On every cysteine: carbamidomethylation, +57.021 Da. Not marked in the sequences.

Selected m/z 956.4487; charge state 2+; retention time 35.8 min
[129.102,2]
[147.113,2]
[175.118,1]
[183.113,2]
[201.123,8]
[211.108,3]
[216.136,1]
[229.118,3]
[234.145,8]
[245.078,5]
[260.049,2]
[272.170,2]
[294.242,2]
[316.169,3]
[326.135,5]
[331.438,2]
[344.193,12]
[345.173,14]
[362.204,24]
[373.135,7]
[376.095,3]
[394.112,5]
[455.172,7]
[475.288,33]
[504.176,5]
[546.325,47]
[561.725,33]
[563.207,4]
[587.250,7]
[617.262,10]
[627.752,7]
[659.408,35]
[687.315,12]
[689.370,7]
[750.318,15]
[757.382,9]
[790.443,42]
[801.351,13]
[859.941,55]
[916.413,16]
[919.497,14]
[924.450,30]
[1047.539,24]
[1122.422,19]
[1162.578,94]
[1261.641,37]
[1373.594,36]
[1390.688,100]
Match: [+27.9949]-M[+15.9949]SMKEVDEQMLAIQSK
Chance of being right: 35%
Runners-up: M[+15.9949]S[+27.9949]MKEVDEQMLAIQSK - 30%; [+27.9949]-MSM[+15.9949]KEVDEQMLAIQSK - 10%; M[+15.9949]SMK[+27.9949]EVDEQMLAIQSK - 10%; other - 15%
The peaks do not settle the modification site.
Protein match: Tubulin beta-3 chain (TUBB3, Q2T9S0)
Protein positions: 321-336
Peak annotations, assuming the first: 147.113: y1 | 234.145: y2 | 362.204: y3 | 475.288: y4 | 546.325: y5 | 659.408: y6 | 790.443: y7 | 1047.539: y9 | 1162.578: y10 | 1261.641: y11 | 1390.688: y12 | 394.112: b3 | 750.318: b6 | 561.725: b9^2+ | 129.102: y1-H2O | 216.136: y2-H2O | 344.193: y3-H2O | 345.173: y3-NH3 | 376.095: b3-H2O | 587.250: b5-CH4SO | 924.450: p-CH4SO^2+ | 201.123: internal EV-CO | 211.108: internal EV-H2O | 229.118: internal EV | 245.078: internal DE | 316.169: internal MLA | 373.135: internal DEQ | 504.176: internal DEQM

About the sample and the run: Sample origin: Bos taurus. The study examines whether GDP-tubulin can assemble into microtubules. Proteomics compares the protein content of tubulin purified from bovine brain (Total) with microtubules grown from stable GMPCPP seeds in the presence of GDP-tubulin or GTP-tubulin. Cleaved with trypsin. Recorded on Q Exactive HF.